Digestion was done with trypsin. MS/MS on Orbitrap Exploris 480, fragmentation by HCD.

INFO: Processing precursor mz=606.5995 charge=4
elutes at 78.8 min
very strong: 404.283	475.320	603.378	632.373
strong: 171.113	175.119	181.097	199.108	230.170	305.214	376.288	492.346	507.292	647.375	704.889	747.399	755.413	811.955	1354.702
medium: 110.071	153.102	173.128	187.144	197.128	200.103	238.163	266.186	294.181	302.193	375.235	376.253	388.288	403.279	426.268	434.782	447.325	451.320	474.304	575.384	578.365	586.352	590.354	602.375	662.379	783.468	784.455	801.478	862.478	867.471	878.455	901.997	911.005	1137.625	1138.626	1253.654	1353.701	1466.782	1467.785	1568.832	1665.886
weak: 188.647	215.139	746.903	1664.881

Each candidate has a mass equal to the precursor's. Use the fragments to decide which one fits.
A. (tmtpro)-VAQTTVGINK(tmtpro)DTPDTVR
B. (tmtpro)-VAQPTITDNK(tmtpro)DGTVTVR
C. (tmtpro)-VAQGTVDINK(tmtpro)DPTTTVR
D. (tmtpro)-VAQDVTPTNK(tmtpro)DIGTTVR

Answer: B ((tmtpro)-VAQPTITDNK(tmtpro)DGTVTVR).

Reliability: 99%
Explained peaks: 175.12 [y1]; 375.24 [y3]; 474.30 [y4]; 632.37 [y6]; 747.40 [y7]; 590.35 [y8++]; 647.38 [y9++]; 704.89 [y10++]; 755.41 [y11++]; 811.96 [y12++]; 862.48 [y13++]; 911.01 [y14++]; 404.28 [b1]; 475.32 [b2]; 603.38 [b3]; 801.48 [b5]; 746.90 [y11-NH3++]; 902.00 [y14-H2O++]; 586.35 [b3-NH3]; 783.47 [b5-H2O]; 784.46 [b5-NH3]; 376.29 [a1]; 447.33 [a2]; 575.38 [a3]; 171.11 [internal-PT-CO]; 181.10 [internal-PT-H2O]; 187.14 [internal-TI-CO]; 197.13 [internal-TI-H2O]; 199.11 [internal-PT]; 200.10 [internal-AQ]; 215.14 [internal-TI]; 662.38 [internal-DNK(tmtpro)]; 305.21 [tag ion]